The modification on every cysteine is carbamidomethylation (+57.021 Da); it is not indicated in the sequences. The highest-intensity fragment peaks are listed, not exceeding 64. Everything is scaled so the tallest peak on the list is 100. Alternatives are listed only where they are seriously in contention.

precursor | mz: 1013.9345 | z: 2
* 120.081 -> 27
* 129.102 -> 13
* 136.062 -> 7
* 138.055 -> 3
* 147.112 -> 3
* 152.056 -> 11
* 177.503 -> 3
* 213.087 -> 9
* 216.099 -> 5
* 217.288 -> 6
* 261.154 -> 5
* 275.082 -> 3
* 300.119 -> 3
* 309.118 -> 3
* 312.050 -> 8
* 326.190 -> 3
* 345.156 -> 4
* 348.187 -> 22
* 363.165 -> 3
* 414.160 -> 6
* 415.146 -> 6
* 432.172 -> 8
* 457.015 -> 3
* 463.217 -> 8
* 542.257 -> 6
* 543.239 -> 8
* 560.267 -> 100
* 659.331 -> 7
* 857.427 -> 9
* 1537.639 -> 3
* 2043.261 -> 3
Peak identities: 147.112 y1, 261.154 y2, 348.187 y3, 463.217 y4, 560.267 y5, 659.331 y6, 857.427 y8, 363.165 b4, 129.102 y1-H2O, 542.257 y5-H2O, 543.239 y5-NH3, 345.156 b4-H2O, 213.087 PD internal, 216.099 SQ internal, 275.082 CN internal, 300.119 PDS internal, 414.160 PDSN internal, 120.081 imm F
Call: AGFSQGCTSCNPTVPDSNK
Chance of being right: 0.90
Runners-up: nothing close
PTMs: only the fixed ones | Monoisotopic mass: 2025.8520 Da | Error: +1.2 ppm | Intensity explained: 78% | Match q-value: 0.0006 | Species: Planoprotostelium fungivorum | Residues the ladder does not order: A1-S4, Q5-N11, P12-T13

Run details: Species in the dataset: Lodderomyces parapsilosis and Planoprotostelium fungivorum. Experimental condition: material: amoeba trophozoite cytoplasmic granules; medium: 2 mM phosphate buffer with Candida parapsilosis as food; extract: 2% acetic acid extract of membrane pellet, 10 kDa concentrated. Protease used: trypsin. The instrument in this experiment was Q Exactive HF.